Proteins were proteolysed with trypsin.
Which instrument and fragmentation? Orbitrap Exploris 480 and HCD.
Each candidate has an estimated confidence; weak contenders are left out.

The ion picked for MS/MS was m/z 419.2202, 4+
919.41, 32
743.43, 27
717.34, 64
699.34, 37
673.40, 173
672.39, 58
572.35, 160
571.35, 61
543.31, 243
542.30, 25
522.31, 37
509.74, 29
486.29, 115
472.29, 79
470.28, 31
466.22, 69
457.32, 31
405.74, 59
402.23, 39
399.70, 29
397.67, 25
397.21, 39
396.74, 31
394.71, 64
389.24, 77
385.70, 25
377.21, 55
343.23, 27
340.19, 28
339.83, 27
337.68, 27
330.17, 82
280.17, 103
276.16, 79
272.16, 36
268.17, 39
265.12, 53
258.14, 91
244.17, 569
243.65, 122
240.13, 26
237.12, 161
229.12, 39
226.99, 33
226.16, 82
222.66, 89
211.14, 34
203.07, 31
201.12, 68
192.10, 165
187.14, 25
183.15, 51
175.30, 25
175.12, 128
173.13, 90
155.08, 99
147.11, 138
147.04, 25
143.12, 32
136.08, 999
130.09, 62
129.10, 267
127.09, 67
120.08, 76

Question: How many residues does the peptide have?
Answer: Its length is 15 residues.

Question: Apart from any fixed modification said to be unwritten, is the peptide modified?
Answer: Nope.

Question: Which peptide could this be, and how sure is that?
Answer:
  KKDDETVDSLGPLEK, 0.99

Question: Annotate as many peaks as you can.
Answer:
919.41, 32 unknown
743.43, 27 y7
717.34, 64 b6
699.34, 37 unknown
673.40, 173 unknown
672.39, 58 unknown
572.35, 160 unknown
571.35, 61 unknown
543.31, 243 y5
542.30, 25 unknown
522.31, 37 unknown
509.74, 29 b9++
486.29, 115 y4
472.29, 79 unknown
470.28, 31 unknown
466.22, 69 b8++
457.32, 31 unknown
405.74, 59 unknown
402.23, 39 unknown
399.70, 29 b7-H2O++
397.67, 25 unknown
397.21, 39 int(GPLE)
396.74, 31 unknown
394.71, 64 unknown
389.24, 77 y3
385.70, 25 unknown
377.21, 55 unknown
343.23, 27 unknown
340.19, 28 int(PLE)
339.83, 27 unknown
337.68, 27 unknown
330.17, 82 int(ETV)
280.17, 103 unknown
276.16, 79 y2
272.16, 36 y5++
268.17, 39 int(LGP)
265.12, 53 unknown
258.14, 91 y2-H2O
244.17, 569 unknown
243.65, 122 y4++
240.13, 26 unknown
237.12, 161 unknown
229.12, 39 unknown
226.99, 33 unknown
226.16, 82 unknown
222.66, 89 unknown
211.14, 34 unknown
203.07, 31 unknown
201.12, 68 unknown
192.10, 165 unknown
187.14, 25 unknown
183.15, 51 unknown
175.30, 25 unknown
175.12, 128 unknown
173.13, 90 unknown
155.08, 99 unknown
147.11, 138 y1
147.04, 25 unknown
143.12, 32 unknown
136.08, 999 unknown
130.09, 62 y1-NH3
129.10, 267 b2++
127.09, 67 unknown
120.08, 76 unknown

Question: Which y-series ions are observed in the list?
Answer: y1, y2, y3, y4, y5 and y7.

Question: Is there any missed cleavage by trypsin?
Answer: The missed-cleavage count is 2, with no cut after K1 and K2.